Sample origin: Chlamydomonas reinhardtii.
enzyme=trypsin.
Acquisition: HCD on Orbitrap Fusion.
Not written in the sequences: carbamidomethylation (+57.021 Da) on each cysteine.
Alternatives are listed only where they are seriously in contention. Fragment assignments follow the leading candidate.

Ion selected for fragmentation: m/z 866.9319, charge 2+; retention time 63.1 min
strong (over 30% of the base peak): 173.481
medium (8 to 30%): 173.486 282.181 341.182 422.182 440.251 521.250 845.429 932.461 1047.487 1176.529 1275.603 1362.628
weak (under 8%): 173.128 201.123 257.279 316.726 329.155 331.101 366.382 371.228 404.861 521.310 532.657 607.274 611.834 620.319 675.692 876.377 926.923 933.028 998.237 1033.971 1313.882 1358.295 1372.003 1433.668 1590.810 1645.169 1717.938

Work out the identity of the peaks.
m/z 422.182: y(3)
m/z 521.250: y(4)
m/z 620.319: y(5)
m/z 845.429: y(7)
m/z 932.461: y(8)
m/z 1047.487: y(9)
m/z 1176.529: y(10)
m/z 1275.603: y(11)
m/z 1362.628: y(12)
m/z 1433.668: y(13)
m/z 201.123: b(2)
m/z 371.228: b(4)
m/z 282.181: b(3)-H2O
m/z 440.251: b(5)-H2O
m/z 173.128: a(2)

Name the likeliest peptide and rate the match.
  VTVASVEDSPQVVCSR: secure

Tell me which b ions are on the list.
b2 and b4.

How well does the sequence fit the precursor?
The calculated m/z is 866.9304, so the error is +1.8 ppm.

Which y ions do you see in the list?
y3, y4, y5, y7, y8, y9, y10, y11, y12 and y13.

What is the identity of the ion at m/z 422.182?
What appears at m/z 422.182 is y(3), namely the last 3 residues (CSR), charge 1+.